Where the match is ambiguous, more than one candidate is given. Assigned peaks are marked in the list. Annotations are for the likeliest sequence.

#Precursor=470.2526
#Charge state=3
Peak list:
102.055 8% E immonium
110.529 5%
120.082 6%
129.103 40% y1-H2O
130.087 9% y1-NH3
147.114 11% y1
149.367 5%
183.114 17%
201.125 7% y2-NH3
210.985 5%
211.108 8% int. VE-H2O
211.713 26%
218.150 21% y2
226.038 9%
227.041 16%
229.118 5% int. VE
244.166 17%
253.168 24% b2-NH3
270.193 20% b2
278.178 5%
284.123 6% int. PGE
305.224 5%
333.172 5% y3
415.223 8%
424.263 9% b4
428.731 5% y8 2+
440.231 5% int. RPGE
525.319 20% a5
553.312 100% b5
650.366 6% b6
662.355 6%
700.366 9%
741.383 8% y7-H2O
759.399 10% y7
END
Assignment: LRPGEPPTVEN[+0.9840]AK
Estimated probability: 0.98
Could also be: none found
Mods: deamidation on N11; Elemental formula: C61H101N17O21; Explained intensity: 70%; Measured neutral mass: 1407.736 Da; Order not shown by the fragments: L1-R2, P3-G4, P7-E10

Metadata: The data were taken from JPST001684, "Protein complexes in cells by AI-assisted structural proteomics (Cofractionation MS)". Species of origin: Bacillus subtilis subsp. subtilis str. 168. The proteins underwent trypsin digestion. What were the spectra measured on? Q Exactive.